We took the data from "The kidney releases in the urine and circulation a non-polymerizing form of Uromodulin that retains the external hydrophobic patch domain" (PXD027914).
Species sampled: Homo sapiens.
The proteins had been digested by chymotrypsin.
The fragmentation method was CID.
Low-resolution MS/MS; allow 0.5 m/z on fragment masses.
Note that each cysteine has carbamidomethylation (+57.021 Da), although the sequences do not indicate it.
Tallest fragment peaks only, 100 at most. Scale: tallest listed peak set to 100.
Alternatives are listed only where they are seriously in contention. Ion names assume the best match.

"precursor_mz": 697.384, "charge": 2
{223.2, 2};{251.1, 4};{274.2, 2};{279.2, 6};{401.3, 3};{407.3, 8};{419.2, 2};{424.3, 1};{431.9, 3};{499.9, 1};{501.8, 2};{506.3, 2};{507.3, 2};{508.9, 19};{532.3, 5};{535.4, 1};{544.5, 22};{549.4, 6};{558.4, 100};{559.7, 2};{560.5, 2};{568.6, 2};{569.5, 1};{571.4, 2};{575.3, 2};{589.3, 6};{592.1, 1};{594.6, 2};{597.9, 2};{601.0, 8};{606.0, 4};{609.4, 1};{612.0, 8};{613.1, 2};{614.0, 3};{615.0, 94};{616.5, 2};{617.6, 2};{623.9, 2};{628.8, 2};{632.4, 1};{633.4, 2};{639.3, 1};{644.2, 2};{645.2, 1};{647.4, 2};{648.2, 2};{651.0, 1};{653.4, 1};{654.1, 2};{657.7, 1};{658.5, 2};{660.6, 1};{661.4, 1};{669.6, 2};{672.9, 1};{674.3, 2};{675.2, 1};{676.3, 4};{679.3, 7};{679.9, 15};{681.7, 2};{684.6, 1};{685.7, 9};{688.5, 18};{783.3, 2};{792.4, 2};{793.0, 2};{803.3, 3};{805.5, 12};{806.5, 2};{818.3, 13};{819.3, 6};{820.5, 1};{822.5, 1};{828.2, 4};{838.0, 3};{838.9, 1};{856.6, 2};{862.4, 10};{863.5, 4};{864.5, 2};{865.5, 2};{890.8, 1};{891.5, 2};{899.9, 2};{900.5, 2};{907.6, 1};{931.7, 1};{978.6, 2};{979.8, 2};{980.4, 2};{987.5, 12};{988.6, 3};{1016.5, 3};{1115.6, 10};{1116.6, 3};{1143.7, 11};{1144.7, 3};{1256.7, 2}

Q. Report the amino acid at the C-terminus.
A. F (phenylalanine).

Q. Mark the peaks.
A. 279.2 (y2), 532.3 (y5), 589.3 (y6), 987.5 (y10), 1143.7 (y11), 251.1 (b2), 407.3 (b3), 676.3 (b6), 805.5 (b7), 862.4 (b8), 1016.5 (b10), 508.9 (b10^2), 1115.6 (b11), 615.0 (b12^2), 558.4 (b11^2 or b5-NH3), 688.5 (precursor-H2O^2), 806.5 (b7 isotope), 863.5 (b8 isotope), 1116.6 (b11 isotope), 1144.7 (y11 isotope)

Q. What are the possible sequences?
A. HIRPATEGPGVLF
Confidence: 99%

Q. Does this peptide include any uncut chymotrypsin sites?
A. Count: 1. Location: after L12.

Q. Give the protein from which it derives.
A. Collagen alpha-1(XVIII) chain (COL18A1, P39060), residues 512 to 524.

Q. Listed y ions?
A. y2, y5, y6, y10 and y11.